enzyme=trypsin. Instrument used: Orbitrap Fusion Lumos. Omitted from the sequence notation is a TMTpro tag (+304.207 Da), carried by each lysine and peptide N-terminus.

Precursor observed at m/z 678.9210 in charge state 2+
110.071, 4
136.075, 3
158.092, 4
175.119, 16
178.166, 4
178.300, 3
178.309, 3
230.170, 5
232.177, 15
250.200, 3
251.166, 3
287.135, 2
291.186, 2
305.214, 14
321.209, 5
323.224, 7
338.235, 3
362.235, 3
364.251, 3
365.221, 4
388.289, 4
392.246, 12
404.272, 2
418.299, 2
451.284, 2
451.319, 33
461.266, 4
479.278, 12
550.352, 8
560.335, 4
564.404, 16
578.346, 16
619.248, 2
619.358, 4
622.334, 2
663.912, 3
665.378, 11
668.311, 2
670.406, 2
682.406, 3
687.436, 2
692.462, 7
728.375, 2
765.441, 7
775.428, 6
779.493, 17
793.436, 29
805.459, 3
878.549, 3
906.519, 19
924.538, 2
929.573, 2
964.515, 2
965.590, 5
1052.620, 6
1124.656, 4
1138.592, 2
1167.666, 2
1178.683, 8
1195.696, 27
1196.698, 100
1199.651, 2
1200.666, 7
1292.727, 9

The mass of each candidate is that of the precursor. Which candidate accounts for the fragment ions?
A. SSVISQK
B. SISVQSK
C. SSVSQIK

C, which is SSVSQIK.

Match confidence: 99%
Interpreted peaks: 305.214 (cleaved tag) | 364.251 (a1) | 392.246 (b1) | 451.284 (a2) | 451.319 (y1) | 461.266 (b2-18) | 479.278 (b2) | 550.352 (a3) | 560.335 (b3-18) | 564.404 (y2) | 578.346 (b3) | 665.378 (b4) | 670.406 (parent-17^2) | 692.462 (y3) | 765.441 (a5) | 775.428 (b5-18) | 779.493 (y4) | 793.436 (b5) | 906.519 (b6) | 965.590 (y6)